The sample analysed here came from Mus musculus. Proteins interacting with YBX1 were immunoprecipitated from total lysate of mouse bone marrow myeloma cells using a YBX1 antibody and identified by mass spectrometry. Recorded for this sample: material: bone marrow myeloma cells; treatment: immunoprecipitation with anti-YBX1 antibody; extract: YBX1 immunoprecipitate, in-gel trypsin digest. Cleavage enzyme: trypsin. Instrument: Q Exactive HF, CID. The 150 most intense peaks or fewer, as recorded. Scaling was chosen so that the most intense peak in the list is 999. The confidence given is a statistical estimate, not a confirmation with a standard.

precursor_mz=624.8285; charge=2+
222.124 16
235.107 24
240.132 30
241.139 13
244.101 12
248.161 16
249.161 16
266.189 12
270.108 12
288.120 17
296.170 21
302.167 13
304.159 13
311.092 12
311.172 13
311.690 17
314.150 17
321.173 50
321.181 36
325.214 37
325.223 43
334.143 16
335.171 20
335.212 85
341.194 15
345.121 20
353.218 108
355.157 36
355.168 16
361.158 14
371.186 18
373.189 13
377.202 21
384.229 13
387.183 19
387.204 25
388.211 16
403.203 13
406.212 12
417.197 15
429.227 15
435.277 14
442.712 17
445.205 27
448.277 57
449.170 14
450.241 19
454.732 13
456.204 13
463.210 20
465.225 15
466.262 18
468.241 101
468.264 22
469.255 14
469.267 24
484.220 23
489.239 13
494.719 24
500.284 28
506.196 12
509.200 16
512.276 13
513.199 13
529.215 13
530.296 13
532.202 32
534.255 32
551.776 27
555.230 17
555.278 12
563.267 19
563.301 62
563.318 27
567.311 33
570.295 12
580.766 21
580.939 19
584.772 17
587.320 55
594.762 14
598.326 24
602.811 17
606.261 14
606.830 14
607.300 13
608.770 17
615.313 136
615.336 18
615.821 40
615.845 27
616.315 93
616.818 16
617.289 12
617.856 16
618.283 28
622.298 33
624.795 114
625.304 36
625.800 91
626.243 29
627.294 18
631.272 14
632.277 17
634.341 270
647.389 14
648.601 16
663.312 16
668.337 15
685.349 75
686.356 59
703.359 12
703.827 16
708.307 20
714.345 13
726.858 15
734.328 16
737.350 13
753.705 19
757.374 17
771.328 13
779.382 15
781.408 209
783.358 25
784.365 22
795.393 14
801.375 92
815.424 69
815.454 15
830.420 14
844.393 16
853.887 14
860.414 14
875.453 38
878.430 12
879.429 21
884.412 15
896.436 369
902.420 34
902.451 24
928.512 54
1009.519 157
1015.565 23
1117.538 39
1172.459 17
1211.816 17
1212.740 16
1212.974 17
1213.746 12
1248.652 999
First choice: (-18.01)-EKIDFADTVTK (70%) or other (30%)
Matched peaks:
ion	m/z
y2	248.161
y4	448.277
y5	563.301
y6	634.341
y7	781.408
y8	896.436
y9	1009.519
b2	240.132
b3	353.218
b4	468.241
b5	615.313
b7	801.375
b8	902.420
b10++	551.776
y8-H2O	878.430
b2-H2O	222.124
b3-H2O	335.212
b4-H2O	450.241
b6-H2O	668.337
b6-NH3++	335.171
b7-H2O	783.358
b8-H2O	884.412
b8-H2O++	442.712
a3	325.223
a5	587.320
p	1248.652
internal-ADT-H2O	270.108
internal-ADT	288.120
internal-DTVT	417.197
internal-DFAD	449.170
b7-H2O 13C	784.365